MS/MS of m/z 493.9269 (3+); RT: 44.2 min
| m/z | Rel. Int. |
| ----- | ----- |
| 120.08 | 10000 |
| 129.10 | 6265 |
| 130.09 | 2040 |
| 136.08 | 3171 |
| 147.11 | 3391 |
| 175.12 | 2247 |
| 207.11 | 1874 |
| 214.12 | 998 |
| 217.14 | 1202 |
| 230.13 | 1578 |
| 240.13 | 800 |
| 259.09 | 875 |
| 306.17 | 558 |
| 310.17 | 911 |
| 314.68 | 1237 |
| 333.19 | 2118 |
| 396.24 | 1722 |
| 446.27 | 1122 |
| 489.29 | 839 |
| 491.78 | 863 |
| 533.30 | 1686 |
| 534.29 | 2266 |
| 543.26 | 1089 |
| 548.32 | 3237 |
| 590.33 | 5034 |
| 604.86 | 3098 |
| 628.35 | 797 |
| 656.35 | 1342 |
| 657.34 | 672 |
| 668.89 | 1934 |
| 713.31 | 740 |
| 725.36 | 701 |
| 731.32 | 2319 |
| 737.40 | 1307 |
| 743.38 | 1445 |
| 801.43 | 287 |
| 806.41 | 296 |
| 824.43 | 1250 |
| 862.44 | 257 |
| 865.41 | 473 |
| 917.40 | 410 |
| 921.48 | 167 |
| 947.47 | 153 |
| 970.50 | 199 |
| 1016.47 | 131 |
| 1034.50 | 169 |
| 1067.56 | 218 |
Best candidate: SNRQGLSFGSLASR
Assignment confidence: secure
Modified residues: none | Elemental formula: C61H102N22O21 | Theoretical neutral mass: 1478.7590 Da | Error: -0.1 ppm | Matched intensity: 41% | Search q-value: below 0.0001 | Protein: Mitochondrial import inner membrane translocase subunit TIM50 (Timm50, Q9D880) | Position in protein: 332-345 | Species: Mus musculus
Annotation: 175.12 = y1 +R; 333.19 = y3 +AS; 446.27 = y4 +L; 533.30 = y5 +S; 590.33 = y6 +G; 737.40 = y7 +F; 824.43 = y8 +S; 543.26 = b5; 656.35 = b6 +L; 743.38 = b7 +S; 947.47 = b9 +FG; 1034.50 = b10 +S; 806.41 = y8-H2O; 725.36 = b7-H2O; 628.35 = a6; 120.08 = immonium F

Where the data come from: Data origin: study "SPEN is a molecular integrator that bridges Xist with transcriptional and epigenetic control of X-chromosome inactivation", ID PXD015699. The material is from Mus musculus. Conditions of this sample: material: nuclear extract; extract: GFP-trap immunoprecipitate. Proteins were proteolysed with trypsin. Measured on Q Exactive HF-X (HCD).